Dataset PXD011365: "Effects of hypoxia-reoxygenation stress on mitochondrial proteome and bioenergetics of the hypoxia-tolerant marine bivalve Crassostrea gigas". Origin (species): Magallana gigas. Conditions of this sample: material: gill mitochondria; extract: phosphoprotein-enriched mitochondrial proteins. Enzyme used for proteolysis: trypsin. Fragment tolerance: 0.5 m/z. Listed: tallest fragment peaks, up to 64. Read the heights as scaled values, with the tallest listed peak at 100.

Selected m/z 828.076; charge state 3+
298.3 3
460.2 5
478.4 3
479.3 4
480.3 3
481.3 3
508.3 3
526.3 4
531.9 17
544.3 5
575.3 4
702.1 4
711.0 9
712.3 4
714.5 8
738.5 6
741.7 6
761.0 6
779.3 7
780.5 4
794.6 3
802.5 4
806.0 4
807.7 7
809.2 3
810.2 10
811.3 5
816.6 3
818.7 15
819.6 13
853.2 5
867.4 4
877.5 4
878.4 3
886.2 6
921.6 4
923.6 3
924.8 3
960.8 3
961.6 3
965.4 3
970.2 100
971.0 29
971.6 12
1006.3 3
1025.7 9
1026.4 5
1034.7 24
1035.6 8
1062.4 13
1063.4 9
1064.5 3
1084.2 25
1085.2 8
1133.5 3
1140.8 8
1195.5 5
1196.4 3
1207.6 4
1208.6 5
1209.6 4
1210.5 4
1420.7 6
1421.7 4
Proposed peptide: TTIVEPAPKPEGEAPSVSDDIDSK
Reliability: 0.99
Lower-ranked matches: none in contention
Formula: C106H172N26O42; Monoisotopic mass: 2481.2122 Da; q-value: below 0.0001; From protein: Mitochondria-eating protein C-terminal domain-containing protein (CGI_10002917, K1QK25); Position in protein: 296-319
Fragment annotation: b5-H2O 526.3 | y10++ 531.9 | b5 544.3 | b14++ 711.0 | b7 712.3 | y7 779.3 | y7 M+1 780.5 | y17++ 886.2 | y18++ 921.6 | y9 965.4 | y19++ 970.2 | y20-H2O++ 1025.7 | y20++ or b10 1034.7 | y10 1062.4 | y10 M+1 1063.4 | y21++ 1084.2 | y11 1133.5 | y22++ 1140.8 | b14 1420.7 | b14 M+1 1421.7